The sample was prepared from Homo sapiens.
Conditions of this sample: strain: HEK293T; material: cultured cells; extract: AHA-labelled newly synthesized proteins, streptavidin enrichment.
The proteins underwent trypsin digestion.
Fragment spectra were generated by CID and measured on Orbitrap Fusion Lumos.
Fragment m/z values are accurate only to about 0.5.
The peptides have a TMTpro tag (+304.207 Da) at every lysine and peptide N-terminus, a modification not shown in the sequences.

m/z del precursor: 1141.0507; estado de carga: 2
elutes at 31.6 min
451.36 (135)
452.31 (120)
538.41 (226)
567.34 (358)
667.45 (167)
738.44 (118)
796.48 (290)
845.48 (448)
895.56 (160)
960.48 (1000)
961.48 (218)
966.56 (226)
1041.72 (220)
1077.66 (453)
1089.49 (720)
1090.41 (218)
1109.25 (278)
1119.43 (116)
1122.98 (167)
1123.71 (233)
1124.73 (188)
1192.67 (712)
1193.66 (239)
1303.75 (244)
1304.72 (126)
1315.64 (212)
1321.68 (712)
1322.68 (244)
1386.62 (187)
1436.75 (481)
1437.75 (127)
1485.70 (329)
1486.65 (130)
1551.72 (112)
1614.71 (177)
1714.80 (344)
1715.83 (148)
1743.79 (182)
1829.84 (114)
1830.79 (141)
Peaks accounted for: b5 at 960.48 | b6 at 1089.49 | y9 at 1321.68 | y8 at 1192.67 | y10 at 1436.75 | b4 at 845.48 | b2 at 567.34 | y12 at 1714.80 | b10 at 1485.70 | y4 at 796.48 | y9-H2O at 1303.75 | y9 iso1 at 1322.68 | y8 iso1 at 1193.66 | y6 at 966.56 | y2 at 538.41 | b6 iso1 at 1090.41 | b5 iso1 at 961.48 | b8 at 1315.64 | b9 at 1386.62 | b12 at 1743.79 | b11 at 1614.71 | y3 at 667.45 | y5 at 895.56 | y12 iso1 at 1715.83 | b13 at 1830.79 | y1 at 451.36 | b10 iso1 at 1486.65 | y10 iso1 at 1437.75 | b1 at 452.31 | y13 at 1829.84 | y11 at 1551.72
What it could be:
- FDYDDEPEAVEESK | 0.99
Monoisotopic mass: 2280.0931 Da
Matched intensity: 83%
Cleavages seen: 12 of 13
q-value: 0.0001
From protein: SR-related and CTD-associated factor 4 (SCAF4, O95104)
Position in protein: 265-278
Order not shown by the fragments: P7-E8